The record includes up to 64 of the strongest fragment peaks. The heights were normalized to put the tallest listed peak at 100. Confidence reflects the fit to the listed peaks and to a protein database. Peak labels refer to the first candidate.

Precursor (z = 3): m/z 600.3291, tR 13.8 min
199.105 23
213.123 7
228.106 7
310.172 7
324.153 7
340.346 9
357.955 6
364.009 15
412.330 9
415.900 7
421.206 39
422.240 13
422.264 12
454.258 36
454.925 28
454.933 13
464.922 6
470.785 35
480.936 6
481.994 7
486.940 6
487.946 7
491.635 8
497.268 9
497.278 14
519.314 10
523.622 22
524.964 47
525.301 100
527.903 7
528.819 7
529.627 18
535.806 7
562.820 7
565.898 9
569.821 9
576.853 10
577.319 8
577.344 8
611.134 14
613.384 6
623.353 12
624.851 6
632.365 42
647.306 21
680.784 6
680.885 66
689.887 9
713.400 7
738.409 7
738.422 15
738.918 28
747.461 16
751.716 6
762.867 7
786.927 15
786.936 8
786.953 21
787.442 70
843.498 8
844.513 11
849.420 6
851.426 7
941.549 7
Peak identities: 199.105: a2, 213.123: y2, 310.172: y3, 324.153: b3, 421.206: b4, 470.785: y9-H2O++, 519.314: y10-H2O++, 524.964: y15+++, 576.853: y11++, 632.365: y12-H2O++, 647.306: b6, 680.885: y13-H2O++, 689.887: y13++, 738.422: y14++, 786.936: y15++, 941.549: y9-NH3
Suggested sequence: PEPPPEPPKKTPPPPPP
Certainty: 0.90
Elemental formula: C86H131N19O23
Matched intensity: 34%
Bond coverage: 6 of 16
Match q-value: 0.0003
Taxon: Mus musculus
Observed mass: 1797.965 Da
Order not fixed by the main ion series: P1-E2, P5-E6, P7-P14

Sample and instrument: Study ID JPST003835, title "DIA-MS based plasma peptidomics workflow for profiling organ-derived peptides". Biological source: Mus musculus. Recorded for this sample: material: muscle; extract: endogenous peptide extract. Digestion: none; peptides measured without protease treatment. Mass spectrometer: timsTOF HT.